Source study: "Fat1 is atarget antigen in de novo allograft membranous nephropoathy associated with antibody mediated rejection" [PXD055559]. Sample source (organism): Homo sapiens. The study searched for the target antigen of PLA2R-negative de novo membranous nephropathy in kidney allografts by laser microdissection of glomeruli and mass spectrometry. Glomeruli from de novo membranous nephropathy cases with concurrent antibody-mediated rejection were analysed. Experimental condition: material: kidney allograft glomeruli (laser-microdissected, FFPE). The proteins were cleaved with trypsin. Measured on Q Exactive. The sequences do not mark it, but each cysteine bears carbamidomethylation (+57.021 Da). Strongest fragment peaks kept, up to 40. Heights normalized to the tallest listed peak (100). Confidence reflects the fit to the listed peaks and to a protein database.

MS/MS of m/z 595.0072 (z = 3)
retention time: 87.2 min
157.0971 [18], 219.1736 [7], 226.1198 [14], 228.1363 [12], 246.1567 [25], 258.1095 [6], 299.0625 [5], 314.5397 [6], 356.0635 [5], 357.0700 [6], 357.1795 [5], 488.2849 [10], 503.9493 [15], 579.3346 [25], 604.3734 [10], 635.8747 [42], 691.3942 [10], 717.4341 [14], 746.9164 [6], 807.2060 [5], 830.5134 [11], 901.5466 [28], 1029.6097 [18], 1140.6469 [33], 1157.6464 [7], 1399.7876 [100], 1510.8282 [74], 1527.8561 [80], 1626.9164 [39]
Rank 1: GVVQELQQAISK[Methyl]LEAR [85%] or something unlisted [15%]
Formula: C77H135N23O25 | Calculated mass: 1781.9999 Da | Explained intensity: 88% | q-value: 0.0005 | Source protein: Elongation factor 1-delta (EEF1D, P29692) | Residues: 96-111 | Protein's organism: Homo sapiens | Precursor neutral mass: 1782.000 Da
Interpreted peaks:
157.0971 [18] b2, 219.1736 [7] unassigned, 226.1198 [14] unassigned, 228.1363 [12] int(VQ), 246.1567 [25] y2, 258.1095 [6] int(QE), 299.0625 [5] unassigned, 314.5397 [6] unassigned, 356.0635 [5] unassigned, 357.0700 [6] unassigned, 357.1795 [5] int(VQE), 488.2849 [10] y4, 503.9493 [15] unassigned, 579.3346 [25] y10++, 604.3734 [10] unassigned, 635.8747 [42] y11++, 691.3942 [10] y12-H2O++, 717.4341 [14] y6, 746.9164 [6] unassigned, 807.2060 [5] unassigned, 830.5134 [11] y7, 901.5466 [28] y8, 1029.6097 [18] y9, 1140.6469 [33] y10-NH3, 1157.6464 [7] y10, 1399.7876 [100] y12, 1510.8282 [74] y13-NH3, 1527.8561 [80] y13, 1626.9164 [39] y14